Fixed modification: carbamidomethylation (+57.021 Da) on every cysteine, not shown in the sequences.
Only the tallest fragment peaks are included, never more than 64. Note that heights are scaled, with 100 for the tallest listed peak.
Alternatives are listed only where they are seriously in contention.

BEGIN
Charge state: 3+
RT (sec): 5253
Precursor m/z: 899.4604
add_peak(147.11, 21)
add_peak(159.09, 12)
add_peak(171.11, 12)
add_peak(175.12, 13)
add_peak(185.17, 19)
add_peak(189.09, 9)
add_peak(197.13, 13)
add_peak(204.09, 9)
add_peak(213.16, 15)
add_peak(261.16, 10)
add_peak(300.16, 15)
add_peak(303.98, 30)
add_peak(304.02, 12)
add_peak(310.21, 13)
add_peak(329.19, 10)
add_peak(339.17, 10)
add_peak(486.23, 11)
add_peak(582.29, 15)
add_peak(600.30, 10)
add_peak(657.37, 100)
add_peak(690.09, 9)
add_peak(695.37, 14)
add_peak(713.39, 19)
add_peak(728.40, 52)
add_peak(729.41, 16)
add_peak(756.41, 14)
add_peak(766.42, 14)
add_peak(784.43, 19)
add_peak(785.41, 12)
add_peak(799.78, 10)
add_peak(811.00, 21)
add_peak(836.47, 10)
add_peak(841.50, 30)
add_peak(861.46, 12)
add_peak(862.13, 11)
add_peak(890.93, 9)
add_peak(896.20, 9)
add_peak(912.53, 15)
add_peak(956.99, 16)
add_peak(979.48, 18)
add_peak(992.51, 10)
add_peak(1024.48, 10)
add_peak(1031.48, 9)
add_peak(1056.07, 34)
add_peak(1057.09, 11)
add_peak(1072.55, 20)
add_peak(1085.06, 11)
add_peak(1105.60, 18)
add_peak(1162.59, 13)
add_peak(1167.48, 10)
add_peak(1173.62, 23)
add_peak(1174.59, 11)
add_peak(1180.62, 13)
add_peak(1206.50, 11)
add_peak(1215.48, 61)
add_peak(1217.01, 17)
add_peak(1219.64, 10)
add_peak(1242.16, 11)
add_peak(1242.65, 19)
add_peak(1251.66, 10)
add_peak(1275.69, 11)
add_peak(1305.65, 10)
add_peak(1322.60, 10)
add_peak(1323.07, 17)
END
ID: AGGEATLLAPSAEAGGGLTCALAPQGSLR, probable
Mods: only the fixed ones | Molecular formula: C113H190N34O40S | Precursor error: -0.2 ppm | Intensity explained: 38% | Cleavages seen: 11 of 28 | Protein: DNA-directed RNA polymerase I subunit RPA34 (POLR1G, F6QVL1) | Organism: Bos taurus | Precursor neutral mass: 2695.359 Da | Order not fixed by the main ion series: A1-T6, P10-L18, P24-L28
Fragment ions:
mz,ion
657.37,y(6)
728.40,y(7)
841.50,y(8)
1173.62,y(11)
1072.55,y(10)
784.43,b(9)
713.39,b(8)
1105.60,y(23)^2
956.99,y(20)^2
912.53,y(9)
582.29,b(7)-H2O
695.37,b(8)-H2O
766.42,b(9)-H2O
175.12,y(1)
1275.69,y(27)-H2O^2
329.19,y(6)^2
600.30,b(7)
992.51,y(21)^2

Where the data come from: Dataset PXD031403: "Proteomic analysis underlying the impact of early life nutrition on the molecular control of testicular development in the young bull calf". The origin of the sample is Bos taurus. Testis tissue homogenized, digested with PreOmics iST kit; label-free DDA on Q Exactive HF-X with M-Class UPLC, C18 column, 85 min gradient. The sample: material: testes parenchyma. Protease for the digest: trypsin. Peptide fragmentation: HCD.